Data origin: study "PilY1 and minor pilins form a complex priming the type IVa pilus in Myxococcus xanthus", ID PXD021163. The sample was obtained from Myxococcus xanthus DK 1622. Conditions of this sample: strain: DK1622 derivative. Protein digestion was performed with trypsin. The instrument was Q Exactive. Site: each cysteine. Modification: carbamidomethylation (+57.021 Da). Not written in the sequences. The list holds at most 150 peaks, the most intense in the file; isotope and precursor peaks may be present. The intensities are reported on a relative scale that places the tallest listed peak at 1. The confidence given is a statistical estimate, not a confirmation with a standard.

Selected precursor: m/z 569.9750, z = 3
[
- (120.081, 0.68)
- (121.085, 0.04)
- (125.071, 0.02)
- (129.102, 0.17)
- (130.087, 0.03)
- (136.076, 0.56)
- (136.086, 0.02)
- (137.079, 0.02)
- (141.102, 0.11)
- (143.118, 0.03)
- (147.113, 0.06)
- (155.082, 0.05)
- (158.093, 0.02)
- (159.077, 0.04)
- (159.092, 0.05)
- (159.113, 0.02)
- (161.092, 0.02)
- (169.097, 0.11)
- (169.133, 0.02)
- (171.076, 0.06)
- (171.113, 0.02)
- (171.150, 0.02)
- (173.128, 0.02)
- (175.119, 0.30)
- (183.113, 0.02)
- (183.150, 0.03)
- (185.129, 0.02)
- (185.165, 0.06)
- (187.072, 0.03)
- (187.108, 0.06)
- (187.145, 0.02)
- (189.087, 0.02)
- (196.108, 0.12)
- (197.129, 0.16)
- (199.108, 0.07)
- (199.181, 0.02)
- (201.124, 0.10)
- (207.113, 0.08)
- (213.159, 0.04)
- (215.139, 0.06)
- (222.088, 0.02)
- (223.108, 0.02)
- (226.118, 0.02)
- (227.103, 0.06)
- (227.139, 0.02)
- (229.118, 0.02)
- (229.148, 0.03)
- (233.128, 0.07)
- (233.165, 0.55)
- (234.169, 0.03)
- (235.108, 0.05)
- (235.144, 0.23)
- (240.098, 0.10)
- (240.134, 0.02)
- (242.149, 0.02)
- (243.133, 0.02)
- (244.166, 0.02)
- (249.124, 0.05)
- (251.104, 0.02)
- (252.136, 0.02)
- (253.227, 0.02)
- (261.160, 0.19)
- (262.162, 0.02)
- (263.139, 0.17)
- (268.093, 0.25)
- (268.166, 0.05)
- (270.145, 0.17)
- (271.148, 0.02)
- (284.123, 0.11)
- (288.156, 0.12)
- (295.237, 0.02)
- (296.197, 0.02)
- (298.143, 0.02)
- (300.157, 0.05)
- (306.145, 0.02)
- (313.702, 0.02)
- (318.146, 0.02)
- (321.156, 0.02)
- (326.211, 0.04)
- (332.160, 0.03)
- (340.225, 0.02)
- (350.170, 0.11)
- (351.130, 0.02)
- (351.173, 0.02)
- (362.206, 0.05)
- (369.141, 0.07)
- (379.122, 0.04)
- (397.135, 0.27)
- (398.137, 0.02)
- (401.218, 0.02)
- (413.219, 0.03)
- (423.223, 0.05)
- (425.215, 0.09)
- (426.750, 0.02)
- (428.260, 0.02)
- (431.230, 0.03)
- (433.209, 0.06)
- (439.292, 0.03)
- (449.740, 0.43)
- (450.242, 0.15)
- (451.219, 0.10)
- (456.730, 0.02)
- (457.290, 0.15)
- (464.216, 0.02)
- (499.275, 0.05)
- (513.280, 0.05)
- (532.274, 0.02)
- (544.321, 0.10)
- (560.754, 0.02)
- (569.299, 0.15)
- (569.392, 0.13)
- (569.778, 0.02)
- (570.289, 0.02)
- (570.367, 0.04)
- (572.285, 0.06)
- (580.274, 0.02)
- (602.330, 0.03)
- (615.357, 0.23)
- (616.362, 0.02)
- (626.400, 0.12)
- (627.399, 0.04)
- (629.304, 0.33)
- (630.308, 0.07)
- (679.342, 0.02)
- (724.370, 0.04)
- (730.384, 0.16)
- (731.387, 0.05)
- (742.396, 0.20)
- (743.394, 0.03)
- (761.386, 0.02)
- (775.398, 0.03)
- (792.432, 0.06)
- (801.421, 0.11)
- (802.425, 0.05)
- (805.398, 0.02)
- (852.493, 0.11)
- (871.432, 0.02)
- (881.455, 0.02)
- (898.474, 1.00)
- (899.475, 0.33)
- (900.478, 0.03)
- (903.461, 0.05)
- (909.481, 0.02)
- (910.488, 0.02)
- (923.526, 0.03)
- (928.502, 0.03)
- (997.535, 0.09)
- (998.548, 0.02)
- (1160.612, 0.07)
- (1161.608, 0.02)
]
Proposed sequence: LFTSVYVPADASPGKR 0.99
Mods: none
Monoisotopic mass: 1706.8992 Da
Precursor mass error: +2.3 ppm
Matched intensity: 62%
Cleavages seen: 11 of 15
Taxon: Myxococcus xanthus
Precursor neutral mass: 1706.903 Da
Order not shown by the fragments: L1-F2, S4-V5, P13-K15
Marked peaks: y9 (898.474) | imm. F (120.081) | imm. Y (136.076) | a2 (233.165) | y9^2 (449.740) | y9+i (899.475) | y1 (175.119) | y6 (615.357) | internal-VY-CO (235.144) | b2 (261.160) | internal-VY (263.139) | internal-TSV-H2O (270.145) | internal-VP (197.129) | y7 (730.384) | y9^2+i (450.242) | y4 (457.290) | internal-TSV (288.156) | internal-PA-CO (141.102) | internal-PA (169.097) | internal-PAD (284.123) | y8 (801.421) | internal-SVY (350.170) | y5 (544.321) | internal-TSVY (451.219) | y10 (997.535) | y11 (1160.612) | internal-TS-H2O (171.076) | internal-SV (187.108) | b7-H2O (792.432) | internal-FT (249.124) | internal-VPA (268.166) | y8+i (802.425) | internal-PG (155.082) | y10^2 (499.275) | y7+i (731.387) | b3 (362.206) | internal-AS (159.077) | imm. F+i (121.085) | a2+i (234.169) | b4-H2O (431.230) | internal-SVY-H2O (332.160) | y4^2 (229.148) | y9+2i (900.478) | internal-AD (187.072) | y6+i (616.362) | internal-TSV-H2O+i (271.148) | y1-NH3 (158.093) | b2+i (262.162) | y9-NH3 (881.455) | internal-SV-CO (159.113) | y8^2 (401.218) | imm. Y+i (137.079) | internal-TS (189.087) | y11+i (1161.608) | internal-SVY+i (351.173) | internal-VP-CO (169.133) | internal-TS-CO (161.092)